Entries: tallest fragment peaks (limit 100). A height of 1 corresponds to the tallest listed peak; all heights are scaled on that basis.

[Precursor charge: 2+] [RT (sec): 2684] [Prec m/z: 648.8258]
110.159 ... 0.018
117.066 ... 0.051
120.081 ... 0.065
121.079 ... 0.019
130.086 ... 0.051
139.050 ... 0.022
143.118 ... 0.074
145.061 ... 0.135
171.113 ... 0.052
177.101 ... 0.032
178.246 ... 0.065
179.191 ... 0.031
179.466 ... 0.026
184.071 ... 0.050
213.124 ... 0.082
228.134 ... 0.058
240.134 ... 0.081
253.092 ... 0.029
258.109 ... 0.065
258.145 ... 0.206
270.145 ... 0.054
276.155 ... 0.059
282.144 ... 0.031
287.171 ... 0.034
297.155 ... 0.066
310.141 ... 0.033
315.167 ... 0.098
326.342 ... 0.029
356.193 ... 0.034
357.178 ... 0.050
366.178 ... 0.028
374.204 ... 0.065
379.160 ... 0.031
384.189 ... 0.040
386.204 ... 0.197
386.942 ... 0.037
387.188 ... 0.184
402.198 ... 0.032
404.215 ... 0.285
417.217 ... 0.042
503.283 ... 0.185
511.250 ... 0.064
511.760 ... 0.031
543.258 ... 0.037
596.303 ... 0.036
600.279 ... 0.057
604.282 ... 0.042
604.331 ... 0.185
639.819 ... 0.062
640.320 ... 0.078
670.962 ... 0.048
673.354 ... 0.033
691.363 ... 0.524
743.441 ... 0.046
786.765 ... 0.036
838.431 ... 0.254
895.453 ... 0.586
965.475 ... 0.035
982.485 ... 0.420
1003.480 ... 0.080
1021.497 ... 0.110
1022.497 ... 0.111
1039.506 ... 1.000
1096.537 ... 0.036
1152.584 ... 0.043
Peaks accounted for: 276.155: y2 +EK | 404.215: y3 +Q | 503.283: y4 +V | 604.331: y5 +T | 691.363: y6 +S | 838.431: y7 +F | 895.453: y8 +G | 982.485: y9 +S | 1039.506: y10 +G | 1152.584: y11 +L | 145.061: b2 +SG | 258.145: b3 +L | 315.167: b4 +G | 402.198: b5 +S | 1021.497: b11 | 130.086: y1-NH3 | 386.204: y3-H2O | 387.188: y3-NH3 | 673.354: y6-H2O | 511.250: y10-H2O++ | 596.303: y12-H2O++ | 240.134: b3-H2O | 297.155: b4-H2O | 384.189: b5-H2O | 1003.480: b11-H2O | 117.066: a2 | 287.171: a4 | 374.204: a5 | 639.819: prec-H2O++ | 143.118: int GL-CO | 171.113: int GL | 228.134: int VQ | 258.109: int QE | 357.178: int VQE | 379.160: int SGFS | 120.081: Imm-F | 640.320: prec-H2O++ M+1 | 1022.497: b11 M+1
Best hit: SGLGSGFSTVQEK [very high]
Error: +1.0 ppm
Matched intensity: 85%
Backbone bonds with an ion: 10 of 12

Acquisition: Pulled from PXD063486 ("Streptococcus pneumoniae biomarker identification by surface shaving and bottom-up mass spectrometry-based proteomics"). Sample organism: Streptococcus pneumoniae. Proteins were cut into peptides with trypsin.